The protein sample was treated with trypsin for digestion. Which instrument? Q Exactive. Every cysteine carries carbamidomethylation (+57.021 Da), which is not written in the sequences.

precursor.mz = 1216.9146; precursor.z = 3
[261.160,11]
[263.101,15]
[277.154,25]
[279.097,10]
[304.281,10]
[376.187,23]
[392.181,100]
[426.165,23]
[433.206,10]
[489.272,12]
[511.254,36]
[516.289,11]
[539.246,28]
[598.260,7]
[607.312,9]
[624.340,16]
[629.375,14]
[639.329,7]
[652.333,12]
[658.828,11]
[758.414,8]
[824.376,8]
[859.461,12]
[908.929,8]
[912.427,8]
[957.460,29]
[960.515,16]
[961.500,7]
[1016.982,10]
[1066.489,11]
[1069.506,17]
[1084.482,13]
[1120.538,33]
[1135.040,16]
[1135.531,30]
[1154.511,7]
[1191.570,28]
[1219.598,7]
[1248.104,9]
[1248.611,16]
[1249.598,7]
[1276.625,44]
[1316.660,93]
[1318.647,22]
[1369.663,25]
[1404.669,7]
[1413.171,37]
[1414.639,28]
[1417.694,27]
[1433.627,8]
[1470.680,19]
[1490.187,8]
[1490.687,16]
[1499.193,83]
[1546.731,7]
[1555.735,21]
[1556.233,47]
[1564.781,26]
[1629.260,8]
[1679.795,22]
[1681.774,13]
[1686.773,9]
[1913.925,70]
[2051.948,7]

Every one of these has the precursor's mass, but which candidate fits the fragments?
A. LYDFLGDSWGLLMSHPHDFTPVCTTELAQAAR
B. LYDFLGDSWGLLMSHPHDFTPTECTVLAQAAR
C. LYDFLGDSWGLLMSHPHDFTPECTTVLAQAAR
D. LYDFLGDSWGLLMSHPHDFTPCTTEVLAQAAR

A.

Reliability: 99%
Peak annotations: 261.160 int. FL, 263.101 int. DF, 277.154 b2, 279.097 int. YD, 376.187 int. DFL, 392.181 b3, 426.165 int. YDF, 433.206 int. DFLG, 511.254 a4, 516.289 y5, 539.246 b4, 598.260 int. PHDFT, 624.340 a5, 629.375 y6, 652.333 b5, 658.828 y12^2+, 758.414 y7, 824.376 b7, 859.461 y8, 908.929 y16^2+, 957.460 y17^2+, 960.515 y9, 1016.982 y18-H2O^2+, 1069.506 y19^2+, 1120.538 y10, 1135.040 y20^2+, 1154.511 b10, 1191.570 y21^2+, 1219.598 y11, 1248.104 y22^2+, 1248.611 y22^2+ isotope, 1249.598 b11-H2O, 1276.625 y23^2+, 1316.660 y12, 1369.663 y24^2+, 1404.669 y25-NH3^2+, 1413.171 y25^2+, 1417.694 y13, 1470.680 y26^2+, 1490.187 y27-H2O^2+, 1490.687 y27-NH3^2+, 1499.193 y27^2+, 1546.731 y28-H2O^2+, 1555.735 y28^2+, 1556.233 y28^2+ isotope, 1564.781 y14, 1629.260 y29^2+, 1679.795 y15, 1686.773 y30^2+, 1913.925 y17